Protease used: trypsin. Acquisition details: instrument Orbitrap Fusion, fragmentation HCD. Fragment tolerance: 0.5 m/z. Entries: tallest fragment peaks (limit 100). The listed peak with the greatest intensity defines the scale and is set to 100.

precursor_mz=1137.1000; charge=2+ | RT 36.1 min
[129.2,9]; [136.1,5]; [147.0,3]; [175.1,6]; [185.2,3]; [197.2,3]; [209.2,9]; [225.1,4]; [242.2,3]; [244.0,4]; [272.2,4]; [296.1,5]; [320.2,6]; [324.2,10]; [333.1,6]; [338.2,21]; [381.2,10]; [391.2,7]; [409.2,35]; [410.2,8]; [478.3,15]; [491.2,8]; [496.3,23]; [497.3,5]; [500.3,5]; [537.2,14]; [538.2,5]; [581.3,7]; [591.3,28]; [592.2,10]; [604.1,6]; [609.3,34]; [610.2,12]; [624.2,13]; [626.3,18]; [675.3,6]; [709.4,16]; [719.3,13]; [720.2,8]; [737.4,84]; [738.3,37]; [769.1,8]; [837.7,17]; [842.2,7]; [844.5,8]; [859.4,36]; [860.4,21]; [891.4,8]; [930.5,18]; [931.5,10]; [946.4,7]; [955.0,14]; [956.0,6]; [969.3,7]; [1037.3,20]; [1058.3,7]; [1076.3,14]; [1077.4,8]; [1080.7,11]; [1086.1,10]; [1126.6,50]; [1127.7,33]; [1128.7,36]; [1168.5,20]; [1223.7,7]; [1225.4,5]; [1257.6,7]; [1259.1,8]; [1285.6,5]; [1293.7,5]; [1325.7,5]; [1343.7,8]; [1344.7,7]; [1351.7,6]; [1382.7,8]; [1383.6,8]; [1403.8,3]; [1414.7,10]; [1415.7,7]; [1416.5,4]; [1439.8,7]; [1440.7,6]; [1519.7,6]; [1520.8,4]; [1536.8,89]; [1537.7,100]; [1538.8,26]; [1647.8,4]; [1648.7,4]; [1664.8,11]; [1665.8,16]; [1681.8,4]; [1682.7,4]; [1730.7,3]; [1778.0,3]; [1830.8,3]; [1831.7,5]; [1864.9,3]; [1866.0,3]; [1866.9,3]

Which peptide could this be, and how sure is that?
ISHASLQPGGQAPVAPSALSAGTR
P(correct): 99%

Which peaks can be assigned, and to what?
y1 at 175.1 | b3-H2O at 320.2 | y3 at 333.1 | b3 at 338.2 | a4 at 381.2 | b4-H2O at 391.2 | b4 at 409.2 | b4 13C at 410.2 | b5-H2O at 478.3 | y5 at 491.2 | b5 at 496.3 | b5 13C at 497.3 | a6 at 581.3 | b6-H2O at 591.3 | b6-H2O 13C at 592.2 | b6 at 609.3 | b6 13C at 610.2 | y7 at 675.3 | a7 at 709.4 | b7-H2O at 719.3 | b7-H2O 13C at 720.2 | b7 at 737.4 | b7 13C at 738.3 | y17++ at 769.1 | y9 at 859.4 | y9 13C at 860.4 | b9 at 891.4 | y10 at 930.5 | y22++ at 1037.3 | y23++ at 1080.7 | y12 at 1126.6 | y12 13C at 1127.7 | b14 at 1343.7 | b14 13C at 1344.7 | y15 at 1382.7 | y15 13C at 1383.6 | b15 at 1414.7 | b15 13C at 1415.7 | y16 at 1439.8 | y16 13C at 1440.7 | y17-NH3 at 1519.7 | y17-NH3 13C at 1520.8 | y17 at 1536.8 | y17 13C at 1537.7 | y18-NH3 at 1647.8 | y18-NH3 13C at 1648.7 | y18 at 1664.8 | y19 at 1778.0 | y20 at 1864.9 | y20 13C at 1866.0

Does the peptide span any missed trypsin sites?
No.

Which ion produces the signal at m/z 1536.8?
The peak at m/z 1536.8 is assigned to y17, which represents the last 17 residues (PGGQAPVAPSALSAGTR), charge 1+.

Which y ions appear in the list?
y1, y3, y5, y7, y9, y10, y12, y15, y16, y17, y18, y19, y20, y22 and y23.

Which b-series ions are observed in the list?
b3, b4, b5, b6, b7, b9, b14 and b15.